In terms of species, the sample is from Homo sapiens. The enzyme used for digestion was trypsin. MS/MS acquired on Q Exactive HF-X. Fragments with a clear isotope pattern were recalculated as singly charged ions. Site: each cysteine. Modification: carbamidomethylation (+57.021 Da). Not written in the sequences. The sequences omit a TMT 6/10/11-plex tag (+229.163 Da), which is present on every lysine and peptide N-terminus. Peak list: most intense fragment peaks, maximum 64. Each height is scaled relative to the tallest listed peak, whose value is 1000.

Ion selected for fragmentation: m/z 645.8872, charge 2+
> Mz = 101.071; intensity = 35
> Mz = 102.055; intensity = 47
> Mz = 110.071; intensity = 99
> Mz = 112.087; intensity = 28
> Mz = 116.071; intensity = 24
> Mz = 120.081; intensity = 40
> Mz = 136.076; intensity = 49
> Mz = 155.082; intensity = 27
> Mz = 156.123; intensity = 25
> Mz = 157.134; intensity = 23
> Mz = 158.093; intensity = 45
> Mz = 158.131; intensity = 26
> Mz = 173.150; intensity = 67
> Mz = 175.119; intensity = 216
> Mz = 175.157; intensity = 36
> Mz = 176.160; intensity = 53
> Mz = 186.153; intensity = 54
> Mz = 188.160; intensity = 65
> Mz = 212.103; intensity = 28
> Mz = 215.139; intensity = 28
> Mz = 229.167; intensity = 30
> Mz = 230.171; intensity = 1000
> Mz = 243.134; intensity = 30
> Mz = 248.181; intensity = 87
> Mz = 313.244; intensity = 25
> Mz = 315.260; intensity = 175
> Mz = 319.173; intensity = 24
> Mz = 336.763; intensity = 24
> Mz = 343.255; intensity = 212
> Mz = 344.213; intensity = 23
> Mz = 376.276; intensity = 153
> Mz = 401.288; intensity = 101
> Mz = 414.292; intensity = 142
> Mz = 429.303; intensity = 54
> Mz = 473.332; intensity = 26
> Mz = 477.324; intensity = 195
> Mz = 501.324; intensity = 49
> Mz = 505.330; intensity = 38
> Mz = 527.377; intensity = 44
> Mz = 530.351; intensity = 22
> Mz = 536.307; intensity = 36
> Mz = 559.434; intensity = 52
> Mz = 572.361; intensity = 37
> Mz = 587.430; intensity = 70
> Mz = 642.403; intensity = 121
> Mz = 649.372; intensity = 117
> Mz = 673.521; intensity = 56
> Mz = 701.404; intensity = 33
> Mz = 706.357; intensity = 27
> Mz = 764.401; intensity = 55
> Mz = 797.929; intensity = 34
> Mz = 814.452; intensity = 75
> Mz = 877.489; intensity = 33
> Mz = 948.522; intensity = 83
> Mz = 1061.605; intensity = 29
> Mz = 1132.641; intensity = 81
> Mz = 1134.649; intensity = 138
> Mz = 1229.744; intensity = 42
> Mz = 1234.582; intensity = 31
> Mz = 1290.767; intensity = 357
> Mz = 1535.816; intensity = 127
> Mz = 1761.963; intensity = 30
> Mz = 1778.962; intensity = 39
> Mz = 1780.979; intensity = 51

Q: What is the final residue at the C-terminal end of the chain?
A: The residue is lysine (K).

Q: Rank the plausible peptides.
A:
* IALDGDTK (prob. 99%)

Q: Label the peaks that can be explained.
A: 230.171 -> tag ion | 315.260 -> a1 | 343.255 -> b1 | 376.276 -> y1 | 414.292 -> b2 | 477.324 -> y2 | 527.377 -> b3 | 642.403 -> b4 | 649.372 -> y4 | 764.401 -> y5 | 814.452 -> b6 | 877.489 -> y6 | 948.522 -> y7 | 1290.767 -> p

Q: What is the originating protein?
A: Transketolase (TKT, P29401), residues 336 to 343.

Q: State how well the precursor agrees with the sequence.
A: The error is +0.1 ppm relative to the theoretical m/z of 645.8871.